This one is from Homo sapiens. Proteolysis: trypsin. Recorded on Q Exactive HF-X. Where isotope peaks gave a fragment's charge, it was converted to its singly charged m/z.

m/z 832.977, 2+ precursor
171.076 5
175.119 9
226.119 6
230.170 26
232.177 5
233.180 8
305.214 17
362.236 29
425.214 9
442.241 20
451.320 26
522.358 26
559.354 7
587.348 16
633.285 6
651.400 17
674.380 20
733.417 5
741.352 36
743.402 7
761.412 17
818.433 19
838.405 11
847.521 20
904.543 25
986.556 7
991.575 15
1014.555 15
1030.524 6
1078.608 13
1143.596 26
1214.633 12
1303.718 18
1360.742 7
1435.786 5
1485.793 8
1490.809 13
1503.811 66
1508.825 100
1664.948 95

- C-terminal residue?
  K, that is, lysine.

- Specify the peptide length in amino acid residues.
  11 residues.

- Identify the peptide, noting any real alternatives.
  [+304.2071]-GPQSSGPVEAK[+304.2071]
Conf.: 99%

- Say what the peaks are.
  226.119  int PQ
305.214  tag ion
362.236  b1
451.320  y1
522.358  y2
559.354  a3
587.348  b3
651.400  y3
674.380  b4
733.417  a5
743.402  b5-H2O
761.412  b5
818.433  b6
847.521  y5
904.543  y6
986.556  a8
991.575  y7
1014.555  b8
1078.608  y8
1143.596  b9
1214.633  b10
1303.718  y10
1664.948  parent

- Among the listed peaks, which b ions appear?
  b1, b3, b4, b5, b6, b8, b9 and b10.